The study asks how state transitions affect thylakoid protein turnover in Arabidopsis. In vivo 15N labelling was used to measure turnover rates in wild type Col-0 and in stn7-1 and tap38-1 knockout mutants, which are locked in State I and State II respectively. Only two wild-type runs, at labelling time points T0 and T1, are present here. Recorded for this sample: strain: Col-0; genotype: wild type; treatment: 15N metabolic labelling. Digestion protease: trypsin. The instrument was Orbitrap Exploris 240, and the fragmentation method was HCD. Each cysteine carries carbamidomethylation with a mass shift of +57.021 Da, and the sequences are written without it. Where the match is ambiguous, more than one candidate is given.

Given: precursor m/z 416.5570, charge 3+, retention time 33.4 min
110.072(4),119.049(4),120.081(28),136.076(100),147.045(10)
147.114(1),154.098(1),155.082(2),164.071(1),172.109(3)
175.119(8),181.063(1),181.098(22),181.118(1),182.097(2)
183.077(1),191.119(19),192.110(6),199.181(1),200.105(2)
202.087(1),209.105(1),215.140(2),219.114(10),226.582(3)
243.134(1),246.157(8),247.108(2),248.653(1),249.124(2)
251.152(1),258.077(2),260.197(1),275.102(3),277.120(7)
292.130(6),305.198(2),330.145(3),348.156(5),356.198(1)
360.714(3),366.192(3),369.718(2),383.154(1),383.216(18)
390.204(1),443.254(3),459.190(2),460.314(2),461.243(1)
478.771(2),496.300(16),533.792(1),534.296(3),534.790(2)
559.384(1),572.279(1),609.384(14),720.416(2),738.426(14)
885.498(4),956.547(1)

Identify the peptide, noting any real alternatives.
YQAFELIHAR
Estimated confidence: 99%
Lower-ranked matches: none

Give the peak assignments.
- y1, 175.119
- y2, 246.157
- y3, 383.216
- y3++, 192.110
- y4, 496.300
- y4++, 248.653
- y5, 609.384
- y5++, 305.198
- y6, 738.426
- y6++, 369.718
- y7, 885.498
- y7++, 443.254
- y8++, 478.771
- b2, 292.130
- y3-NH3, 366.192
- y6-H2O, 720.416
- y6-H2O++, 360.714
- y9-H2O++, 533.792
- b2-NH3, 275.102
- int(QA-CO), 172.109
- int(AF-CO), 191.119
- int(QA), 200.105
- int(HA), 209.105
- int(EL-CO), 215.140
- int(AF), 219.114
- int(EL), 243.134
- int(FE-CO), 249.124
- int(IH), 251.152
- int(FE), 277.120
- int(AFE-H2O), 330.145
- int(AFE), 348.156
- int(FEL), 390.204
- int(AFEL), 461.243
- Imm-H, 110.072
- Imm-F, 120.081
- Imm-Y, 136.076